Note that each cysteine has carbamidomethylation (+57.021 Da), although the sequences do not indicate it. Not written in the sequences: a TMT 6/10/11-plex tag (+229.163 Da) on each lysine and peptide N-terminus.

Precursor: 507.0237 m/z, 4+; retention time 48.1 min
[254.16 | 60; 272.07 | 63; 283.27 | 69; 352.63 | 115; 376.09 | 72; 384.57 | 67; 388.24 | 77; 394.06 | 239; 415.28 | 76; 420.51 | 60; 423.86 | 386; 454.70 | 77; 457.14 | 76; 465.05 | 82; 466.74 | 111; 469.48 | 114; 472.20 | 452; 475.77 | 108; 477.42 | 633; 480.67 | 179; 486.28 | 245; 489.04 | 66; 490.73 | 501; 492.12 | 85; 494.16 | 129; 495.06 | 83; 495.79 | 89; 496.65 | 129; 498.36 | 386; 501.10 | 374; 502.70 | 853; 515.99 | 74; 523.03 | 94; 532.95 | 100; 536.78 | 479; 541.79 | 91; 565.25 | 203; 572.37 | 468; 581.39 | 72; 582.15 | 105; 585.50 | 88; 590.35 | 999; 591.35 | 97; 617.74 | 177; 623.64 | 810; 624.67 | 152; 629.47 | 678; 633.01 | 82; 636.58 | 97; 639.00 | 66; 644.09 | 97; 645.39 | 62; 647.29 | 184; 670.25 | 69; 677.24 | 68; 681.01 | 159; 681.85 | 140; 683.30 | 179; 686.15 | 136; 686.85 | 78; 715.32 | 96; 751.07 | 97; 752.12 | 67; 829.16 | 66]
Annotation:
272.07  y2
394.06  y10^3+
423.86  b5^2+
472.20  b6^2+
477.42  y8^2+
498.36  y13^3+
502.70  precursor-H2O^4+
536.78  b7^2+
541.79  y9^2+
572.37  b8^2+
582.15  y5
590.35  y10^2+
629.47  b9^2+
647.29  y11^2+
683.30  y12^2+
715.32  b4-NH3
751.07  b11^2+
Candidates, best first:
1. RFQANPEANWGPRPR (near certain, 99%)
Modified residues: only the fixed ones
Monoisotopic mass: 2024.0656 Da
Precursor error: +0.1 ppm
Explained intensity: 51%
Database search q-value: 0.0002
Source protein: tRNA (guanine(26)-N(2))-dimethyltransferase (Trmt1, Q3TX08)
Residues whose order the peaks leave open: R1-F2, P12-R13, P14-R15

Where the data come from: Species: Mus musculus. Proteins were proteolysed with trypsin. The fragments were produced by CID. Low-resolution MS/MS; allow 0.5 m/z on fragment masses.